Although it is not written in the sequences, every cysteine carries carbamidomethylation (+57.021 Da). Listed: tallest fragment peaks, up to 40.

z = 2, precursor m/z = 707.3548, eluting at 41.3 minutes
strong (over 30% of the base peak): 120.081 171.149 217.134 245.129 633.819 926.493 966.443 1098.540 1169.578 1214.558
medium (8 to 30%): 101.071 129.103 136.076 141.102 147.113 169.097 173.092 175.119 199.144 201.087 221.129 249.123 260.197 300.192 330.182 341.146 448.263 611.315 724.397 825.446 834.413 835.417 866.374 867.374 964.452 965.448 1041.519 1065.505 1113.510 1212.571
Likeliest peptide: FPAGDTTLTYTAR
Probability correct: 0.99
Modifications: none
Elemental formula: C63H96N16O21
Calculated monoisotopic mass: 1412.6936 Da
Share of listed intensity explained: 58%
Measured neutral mass: 1412.695 Da
Peptide ends: one end was not made by the enzyme
Residues whose order the peaks leave open: T9-A12
Fragment matches:
  120.081 F immonium
  136.076 Y immonium
  141.102 int. PA-CO
  169.097 int. PA
  173.092 int. TA
  175.119 y1
  217.134 a2
  245.129 b2
  341.146 int. PAGD
  611.315 y5
  633.819 y12^2
  724.397 y6
  825.446 y7
  926.493 y8
  1041.519 y9
  1098.540 y10
  1169.578 y11

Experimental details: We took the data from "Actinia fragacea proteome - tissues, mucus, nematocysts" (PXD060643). The sample was taken from Actinia fragacea. Enzymatic digestion was performed using trypsin. Tandem mass spectra were obtained on Q Exactive HF by means of HCD fragmentation.